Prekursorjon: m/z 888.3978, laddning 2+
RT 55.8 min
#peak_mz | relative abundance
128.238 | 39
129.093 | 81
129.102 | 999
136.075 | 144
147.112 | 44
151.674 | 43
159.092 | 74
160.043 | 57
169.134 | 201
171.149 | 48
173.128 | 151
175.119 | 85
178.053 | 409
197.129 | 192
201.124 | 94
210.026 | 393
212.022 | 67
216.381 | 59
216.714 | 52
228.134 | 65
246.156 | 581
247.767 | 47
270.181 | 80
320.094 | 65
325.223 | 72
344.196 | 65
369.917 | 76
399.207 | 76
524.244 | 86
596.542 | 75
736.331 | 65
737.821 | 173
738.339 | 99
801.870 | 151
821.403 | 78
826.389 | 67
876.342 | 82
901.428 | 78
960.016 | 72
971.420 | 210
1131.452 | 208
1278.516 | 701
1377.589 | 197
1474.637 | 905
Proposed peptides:
1) [+42.0106]-MKPVFC[+57.0215]GNFEYDAR (secure, 99%)
Calculated mass: 1774.7807 Da
Error: +0.2 ppm
Cleavages seen: 9 of 13
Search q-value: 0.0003
Residues the ladder does not order: G7-E10, Y11-D12
Labelled peaks:
ion	m/z
imm. Y	136.075
int(PV-CO)	169.134
y1	175.119
int(PV)	197.129
y2	246.156
int(KPV)	325.223
int(PVF)	344.196
b3	399.207
y4	524.244
y12++	737.821
y13++	801.870
y8	971.420
y9	1131.452
y10	1278.516
y11	1377.589
y12	1474.637

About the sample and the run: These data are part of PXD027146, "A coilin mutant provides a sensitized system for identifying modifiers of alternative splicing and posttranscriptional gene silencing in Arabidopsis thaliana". Sampled organism(s): Arabidopsis thaliana. Enzyme used for proteolysis: trypsin. Mass spectrometer Q Exactive, fragmentation HCD.